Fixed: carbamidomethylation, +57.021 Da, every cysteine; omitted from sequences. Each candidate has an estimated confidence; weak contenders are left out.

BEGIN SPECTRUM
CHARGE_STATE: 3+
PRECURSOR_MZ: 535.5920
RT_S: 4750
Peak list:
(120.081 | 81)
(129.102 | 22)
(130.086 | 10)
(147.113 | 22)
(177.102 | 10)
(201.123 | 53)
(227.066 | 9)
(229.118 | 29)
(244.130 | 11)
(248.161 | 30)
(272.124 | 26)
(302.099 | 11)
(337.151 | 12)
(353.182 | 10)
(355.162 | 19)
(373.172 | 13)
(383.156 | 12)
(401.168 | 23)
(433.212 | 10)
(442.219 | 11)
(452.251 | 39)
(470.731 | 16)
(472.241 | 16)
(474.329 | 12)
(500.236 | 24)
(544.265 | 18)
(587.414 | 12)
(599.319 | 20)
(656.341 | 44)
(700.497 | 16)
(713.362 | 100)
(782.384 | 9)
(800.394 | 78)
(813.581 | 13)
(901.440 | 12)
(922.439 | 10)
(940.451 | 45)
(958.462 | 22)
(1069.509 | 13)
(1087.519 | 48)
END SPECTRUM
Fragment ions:
  147.113 y1 +K
  248.161 y2 +T
  452.251 y4 +GF
  599.319 y5 +F
  656.341 y6 +G
  713.362 y7 +G
  800.394 y8 +S
  901.440 y9 +T
  958.462 y10 +G
  229.118 b2 +VE
  401.168 b4 +DG
  500.236 b5 +V
  129.102 y1-H2O
  130.086 y1-NH3
  782.384 y8-H2O
  442.219 y9-H2O^2
  940.451 y10-H2O
  470.731 y10-H2O^2
  1087.519 y11-H2O
  544.265 y11-H2O^2
  383.156 b4-H2O
  201.123 a2
  373.172 a4
  472.241 a5
  272.124 internal-DGV
  302.099 internal-EDG
  120.081 Imm-F
Proposed sequence: VEDGVFGTSGGFGFTK - almost certain
Elemental formula: C73H105N17O24
Error: +1.5 ppm
Matched intensity: 84%
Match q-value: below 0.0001
Order not fixed by the main ion series: V1-E2, D3-G4, G13-F14

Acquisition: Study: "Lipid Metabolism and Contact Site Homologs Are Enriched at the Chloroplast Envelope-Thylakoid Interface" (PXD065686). The sample material stems from Lathyrus oleraceus. Recorded for this sample: material: chloroplast membrane fraction; extract: sucrose gradient membrane fraction, in-gel tryptic digest. enzyme=trypsin. The instrument in this experiment was Orbitrap Eclipse.